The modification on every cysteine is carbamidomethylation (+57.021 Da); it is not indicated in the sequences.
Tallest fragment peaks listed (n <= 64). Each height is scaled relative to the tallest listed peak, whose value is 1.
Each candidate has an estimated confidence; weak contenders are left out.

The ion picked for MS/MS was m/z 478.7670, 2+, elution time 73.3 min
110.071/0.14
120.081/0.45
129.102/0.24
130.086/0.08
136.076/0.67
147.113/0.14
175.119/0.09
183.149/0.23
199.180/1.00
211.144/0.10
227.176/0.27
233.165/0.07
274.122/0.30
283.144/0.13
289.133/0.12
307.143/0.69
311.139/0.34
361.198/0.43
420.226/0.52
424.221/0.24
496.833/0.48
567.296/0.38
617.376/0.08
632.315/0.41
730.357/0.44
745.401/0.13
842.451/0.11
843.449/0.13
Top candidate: ILYFLCK (confidence 99%)
Modified residues: only the fixed ones; Monoisotopic mass: 955.5201 Da; Precursor error: -0.7 ppm; Intensity explained: 73%; Backbone bonds with an ion: 6 of 6; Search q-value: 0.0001; From protein: UBC core domain-containing protein (A0A3Q7FVV8); Species: Solanum lycopersicum; Order taken from the database: none
Annotation:
120.081	F immonium
129.102	y(1)-H2O
130.086	y(1)-NH3
136.076	Y immonium
147.113	y(1)
199.180	a(2)
227.176	b(2)
274.122	internal LC
283.144	internal YF-CO
289.133	y(2)-H2O
307.143	y(2)
311.139	internal YF
420.226	y(3)
424.221	internal LYF
567.296	y(4)
730.357	y(5)
843.449	y(6)

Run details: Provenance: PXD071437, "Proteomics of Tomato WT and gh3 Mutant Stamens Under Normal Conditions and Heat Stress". Sample organism: Solanum lycopersicum. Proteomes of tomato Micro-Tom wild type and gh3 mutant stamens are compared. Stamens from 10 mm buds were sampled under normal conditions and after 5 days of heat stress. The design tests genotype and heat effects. Proteins were proteolysed with trypsin. Instrument = Q Exactive.